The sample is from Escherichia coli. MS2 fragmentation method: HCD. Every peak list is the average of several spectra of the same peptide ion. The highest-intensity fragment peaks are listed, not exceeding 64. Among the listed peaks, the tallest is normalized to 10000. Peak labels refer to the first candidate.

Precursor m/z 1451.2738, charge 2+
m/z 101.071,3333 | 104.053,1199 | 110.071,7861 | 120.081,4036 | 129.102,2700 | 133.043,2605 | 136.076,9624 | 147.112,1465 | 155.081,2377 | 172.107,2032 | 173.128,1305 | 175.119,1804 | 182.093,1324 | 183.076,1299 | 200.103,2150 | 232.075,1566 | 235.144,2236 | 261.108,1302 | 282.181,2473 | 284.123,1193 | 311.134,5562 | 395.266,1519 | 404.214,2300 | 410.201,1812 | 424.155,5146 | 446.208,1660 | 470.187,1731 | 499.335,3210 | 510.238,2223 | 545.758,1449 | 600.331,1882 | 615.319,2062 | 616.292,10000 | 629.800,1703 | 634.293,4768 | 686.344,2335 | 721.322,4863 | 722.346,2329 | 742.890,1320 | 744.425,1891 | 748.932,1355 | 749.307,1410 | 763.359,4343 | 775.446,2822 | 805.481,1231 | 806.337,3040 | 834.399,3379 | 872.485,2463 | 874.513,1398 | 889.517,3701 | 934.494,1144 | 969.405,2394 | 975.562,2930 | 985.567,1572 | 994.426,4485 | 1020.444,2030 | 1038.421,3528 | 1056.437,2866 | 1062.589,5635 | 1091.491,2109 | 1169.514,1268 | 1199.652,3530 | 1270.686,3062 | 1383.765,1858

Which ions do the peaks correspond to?
a1	101.071
imm. M	104.053
imm. H	110.071
imm. F	120.081
y1-H2O	129.102
y1	147.112
a2	172.107
b2-H2O	182.093
b2-NH3	183.076
b2	200.103
int. PAL	282.181
b3-NH3	311.134
int. PALI	395.266
b4-NH3	410.201
y4	499.335
y13^2+	748.932
y6	775.446
y14^2+	805.481
y7	874.513
y16^2+	889.517
y8	975.562
y9	1062.589
y10	1199.652
y11	1270.686
y12	1383.765

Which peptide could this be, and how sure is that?
QAQVVM[Oxidation]HDQAPALIIAHSTVFEPVRK - very high

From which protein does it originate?
Dipeptide-binding protein (dppA, P23847), residues 489 to 514.

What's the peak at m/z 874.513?
m/z 874.513 is assigned as y7, that is, the last 7 residues (VFEPVRK), charge 1+.